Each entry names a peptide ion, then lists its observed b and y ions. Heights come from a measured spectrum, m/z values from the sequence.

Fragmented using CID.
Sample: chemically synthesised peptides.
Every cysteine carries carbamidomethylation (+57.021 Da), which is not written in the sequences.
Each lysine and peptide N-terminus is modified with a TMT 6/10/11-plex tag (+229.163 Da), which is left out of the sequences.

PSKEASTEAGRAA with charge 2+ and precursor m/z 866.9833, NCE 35
(374.215 7) (y4); (414.255 2) (b2); (445.252 59) (y5); (529.816 21) (b6^2); (574.294 9) (y6); (580.340 11) (b7^2); (644.861 34) (b8^2); (660.359 12) (y11^2); (675.342 7) (y7); (680.380 36) (b9^2)
(703.875 4) (y12^2); (708.890 23) (b10^2); (762.374 32) (y8); (771.513 77) (b3); (786.941 100) (b11^2); (822.459 61) (b12^2); (833.411 96) (y9); (900.555 54) (b4); (962.454 21) (y10); (971.593 23) (b5)
(1058.625 12) (b6); (1159.672 14) (b7); (1288.715 61) (b8); (1319.712 2) (y11); (1359.752 11) (b9); (1416.773 11) (b10)

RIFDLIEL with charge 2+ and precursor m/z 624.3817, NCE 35
(261.145 1) (y2); (381.229 38) (b4^2); (386.271 2) (b1); (437.771 12) (b5^2); (487.313 3) (y4); (494.313 47) (b6^2); (499.355 1) (b2); (558.834 100) (b7^2); (602.340 18) (y5); (646.424 1) (b3)
(761.451 7) (b4); (874.535 5) (b5); (987.619 11) (b6); (1116.661 3) (b7)

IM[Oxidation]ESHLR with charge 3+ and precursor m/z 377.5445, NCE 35
(175.119 14) (y1); (213.135 36) (y3^2); (256.651 100) (y4^2); (288.203 50) (y2); (321.172 14) (y5^2); (343.254 21) (b1); (422.215 21) (b5^2); (425.262 57) (y3); (478.757 7) (b6^2); (490.290 29) (b2)
(512.294 14) (y4); (619.332 36) (b3); (641.337 7) (y5); (706.364 7) (b4)

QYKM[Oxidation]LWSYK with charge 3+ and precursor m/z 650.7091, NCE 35
(358.229 27) (b1); (376.276 38) (y1); (439.779 37) (b3^2); (513.296 42) (b4^2); (521.292 15) (b2); (539.339 45) (y2); (569.838 72) (b5^2); (626.371 100) (y3); (662.878 43) (b6^2); (706.394 25) (b7^2)
(715.418 18) (y7^2); (787.926 22) (b8^2); (796.949 57) (y8^2); (812.450 82) (y4); (878.550 5) (b3); (925.534 22) (y5); (1072.570 7) (y6)

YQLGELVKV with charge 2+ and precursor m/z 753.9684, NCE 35
(393.234 20) (b1); (475.344 28) (y2); (521.292 36) (b2); (574.413 16) (y3); (634.376 23) (b3); (687.497 23) (y4); (691.398 8) (b4); (695.429 100) (b8^2); (816.539 7) (y5); (820.440 28) (b5)
(873.561 42) (y6); (933.524 22) (b6); (986.645 24) (y7); (1032.593 25) (b7); (1114.703 18) (y8)

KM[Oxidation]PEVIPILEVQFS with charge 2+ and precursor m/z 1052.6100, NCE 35
(381.177 1) (y3); (480.245 2) (y4); (587.428 15) (b1); (609.288 2) (y5); (635.386 5) (b7^2); (691.928 29) (b8^2); (722.372 3) (y6); (734.464 10) (b2); (748.470 26) (b9^2); (812.991 100) (b10^2)
(831.516 2) (b3); (862.525 78) (b11^2); (926.555 89) (b12^2); (932.509 29) (y8); (960.559 5) (b4); (1000.089 45) (b13^2); (1059.627 8) (b5); (1144.661 4) (y10); (1172.711 85) (b6); (1269.764 1) (b7)
(1370.757 4) (y12); (1382.848 12) (b8); (1495.932 7) (b9); (1624.975 6) (b10); (1724.043 10) (b11)

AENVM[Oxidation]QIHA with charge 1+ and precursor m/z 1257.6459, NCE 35
(430.250 2) (b2); (544.293 5) (b3); (615.292 9) (y5); (643.361 15) (b4); (714.360 1) (y6); (790.397 8) (b5); (828.403 8) (y7); (918.455 40) (b6); (957.446 3) (y8); (1031.539 100) (b7)
(1168.598 57) (b8)

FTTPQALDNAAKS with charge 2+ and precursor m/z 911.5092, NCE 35
(377.239 15) (b1); (463.308 12) (y2); (478.286 21) (b2); (534.345 6) (y3); (579.334 35) (b3); (605.382 12) (y4); (622.346 9) (y10^2); (672.870 3) (y11^2); (676.387 3) (b4); (719.425 56) (y5)
(723.393 6) (y12^2); (804.445 15) (b5); (834.452 29) (y6); (858.988 100) (b12^2); (875.482 26) (b6); (947.536 15) (y7); (988.567 12) (b7); (1018.573 9) (y8); (1103.593 38) (b8); (1217.636 6) (b9)
(1243.684 74) (y10); (1288.673 6) (b10); (1344.732 9) (y11); (1359.711 9) (b11); (1445.780 18) (y12)

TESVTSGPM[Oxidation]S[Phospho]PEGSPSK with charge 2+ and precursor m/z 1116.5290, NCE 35
(376.276 8) (y1); (460.260 11) (b2); (463.308 5) (y2); (547.292 9) (b3); (560.361 35) (y3); (622.775 2) (y9^2); (646.361 21) (b4); (647.393 11) (y4); (704.414 34) (y5); (747.409 18) (b5)
(833.457 3) (y6); (834.441 24) (b6); (843.386 1) (y14^2); (891.462 20) (b7); (930.509 100) (y7); (951.424 15) (y16^2); (988.515 9) (b8); (1097.508 3) (y8); (1135.550 4) (b9); (1244.543 3) (y9)
(1302.549 2) (b10); (1341.596 6) (y10); (1398.617 8) (y11); (1399.601 5) (b11); (1485.649 4) (y12); (1528.644 11) (b12); (1585.665 4) (b13); (1586.697 7) (y13); (1685.766 1) (y14); (1769.750 1) (b15)
(1772.797 3) (y15); (1856.782 1) (b16)

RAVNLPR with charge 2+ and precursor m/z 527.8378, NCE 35
(175.119 46) (y1); (272.172 25) (y2); (335.206 25) (y6^2); (335.714 21) (b4^2); (385.256 11) (y3); (386.271 50) (b1); (392.256 39) (b5^2); (440.782 61) (b6^2); (457.308 36) (b2); (499.299 100) (y4)
(556.377 14) (b3); (598.367 29) (y5); (669.404 82) (y6); (670.420 57) (b4); (783.504 46) (b5); (880.557 43) (b6)